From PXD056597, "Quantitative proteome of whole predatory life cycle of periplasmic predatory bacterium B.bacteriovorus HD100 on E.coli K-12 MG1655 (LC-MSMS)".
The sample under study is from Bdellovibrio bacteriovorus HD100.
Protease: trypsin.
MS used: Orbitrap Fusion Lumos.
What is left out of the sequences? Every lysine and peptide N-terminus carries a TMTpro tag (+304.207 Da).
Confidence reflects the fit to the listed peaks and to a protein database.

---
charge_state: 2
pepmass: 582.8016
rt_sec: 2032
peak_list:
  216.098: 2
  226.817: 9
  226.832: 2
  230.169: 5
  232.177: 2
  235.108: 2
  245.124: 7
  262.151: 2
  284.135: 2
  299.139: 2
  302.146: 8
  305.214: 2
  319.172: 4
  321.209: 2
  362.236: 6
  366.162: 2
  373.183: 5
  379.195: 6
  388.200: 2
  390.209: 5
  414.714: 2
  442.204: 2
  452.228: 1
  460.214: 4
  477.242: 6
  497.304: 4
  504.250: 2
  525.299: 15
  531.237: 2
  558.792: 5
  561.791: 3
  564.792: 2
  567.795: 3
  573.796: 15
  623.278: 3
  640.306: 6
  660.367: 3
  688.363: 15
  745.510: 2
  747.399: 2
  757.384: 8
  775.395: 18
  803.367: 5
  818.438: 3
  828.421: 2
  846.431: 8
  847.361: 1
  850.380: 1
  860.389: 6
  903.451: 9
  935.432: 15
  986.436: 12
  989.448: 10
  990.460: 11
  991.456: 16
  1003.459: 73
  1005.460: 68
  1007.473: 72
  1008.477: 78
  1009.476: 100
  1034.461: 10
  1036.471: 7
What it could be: {"GYYSAGSR": 0.99}
Chemical formula: C45[13C]7H78N12[15N]2O16
Calculated monoisotopic mass: 1163.5896 Da
Mass error: -0.8 ppm
Share of listed intensity explained: 24%
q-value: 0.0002
Measured neutral mass: 1163.589 Da
Stretches of unproven order: S7-R8
Assigned peaks:
| m/z | ion |
|---|---|
| 216.098 | int SAG |
| 245.124 | y2-NH3 |
| 262.151 | y2 |
| 302.146 | y3-NH3 |
| 305.214 | cleaved tag |
| 319.172 | y3 |
| 362.236 | b1 |
| 373.183 | y4-NH3 |
| 390.209 | y4 |
| 460.214 | y5-NH3 |
| 477.242 | y5 |
| 497.304 | a2 |
| 525.299 | b2 |
| 573.796 | prec-H2O(2+) |
| 623.278 | y6-NH3 |
| 640.306 | y6 |
| 660.367 | a3 |
| 688.363 | b3 |
| 747.399 | a4 |
| 757.384 | b4-H2O |
| 775.395 | b4 |
| 803.367 | y7 |
| 818.438 | a5 |
| 828.421 | b5-H2O |
| 846.431 | b5 |
| 903.451 | b6 |